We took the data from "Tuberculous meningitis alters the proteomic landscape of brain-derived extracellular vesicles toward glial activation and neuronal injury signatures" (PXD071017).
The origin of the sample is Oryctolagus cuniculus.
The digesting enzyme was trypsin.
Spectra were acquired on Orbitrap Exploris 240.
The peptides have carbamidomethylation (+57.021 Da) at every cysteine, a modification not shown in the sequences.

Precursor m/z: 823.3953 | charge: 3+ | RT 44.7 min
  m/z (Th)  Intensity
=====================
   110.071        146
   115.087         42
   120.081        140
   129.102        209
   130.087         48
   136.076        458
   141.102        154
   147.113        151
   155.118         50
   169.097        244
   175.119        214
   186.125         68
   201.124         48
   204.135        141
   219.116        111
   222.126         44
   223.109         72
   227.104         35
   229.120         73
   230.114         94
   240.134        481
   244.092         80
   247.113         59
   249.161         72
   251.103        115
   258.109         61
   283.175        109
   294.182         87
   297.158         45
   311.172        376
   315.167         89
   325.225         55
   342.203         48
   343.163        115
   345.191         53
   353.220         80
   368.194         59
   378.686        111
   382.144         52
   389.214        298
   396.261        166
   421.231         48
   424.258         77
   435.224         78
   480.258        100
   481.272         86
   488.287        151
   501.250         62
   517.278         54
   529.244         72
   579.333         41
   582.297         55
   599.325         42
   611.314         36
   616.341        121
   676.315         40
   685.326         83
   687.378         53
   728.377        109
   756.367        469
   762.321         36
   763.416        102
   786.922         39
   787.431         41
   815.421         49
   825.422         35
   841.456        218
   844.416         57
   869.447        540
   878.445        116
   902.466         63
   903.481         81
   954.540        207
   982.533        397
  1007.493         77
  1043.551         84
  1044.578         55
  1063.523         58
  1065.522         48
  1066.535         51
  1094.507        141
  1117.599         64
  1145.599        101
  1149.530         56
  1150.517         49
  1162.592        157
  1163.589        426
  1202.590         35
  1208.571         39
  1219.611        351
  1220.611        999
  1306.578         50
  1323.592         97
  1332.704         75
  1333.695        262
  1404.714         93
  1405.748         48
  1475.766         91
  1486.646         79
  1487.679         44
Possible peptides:
1) TSRPENAIIYN[Deamidated]NSEDFQVGQGK [60%]
2) TSRPENAIIYNN[Deamidated]SEDFQVGQGK [35%]
The doubt is over which residue is modified.
Organism: Oryctolagus cuniculus; Measured neutral mass: 2467.164 Da
Ions assigned (first sequence): 120.08 -> Imm-F; 129.10 -> y(1)-H2O; 130.09 -> y(1)-NH3; 136.08 -> Imm-Y; 147.11 -> y(1); 186.13 -> y(2)-H2O; 204.14 -> y(2); 315.17 -> y(3)-NH3; 343.16 -> b(6)^2; 345.19 -> b(3); 378.69 -> b(7)^2; 389.21 -> y(4); 435.22 -> b(8)^2; 488.29 -> y(5); 599.33 -> y(6)-NH3; 616.34 -> y(6); 685.33 -> b(6); 756.37 -> b(7); 763.42 -> y(7); 841.46 -> a(8); 869.45 -> b(8); 878.45 -> y(8); 954.54 -> a(9); 982.53 -> b(9); 1007.49 -> y(9); 1094.51 -> y(10); 1117.60 -> a(10); 1145.60 -> b(10); 1208.57 -> y(11); 1306.58 -> y(12)-NH3; 1323.59 -> y(12); 1486.65 -> y(13)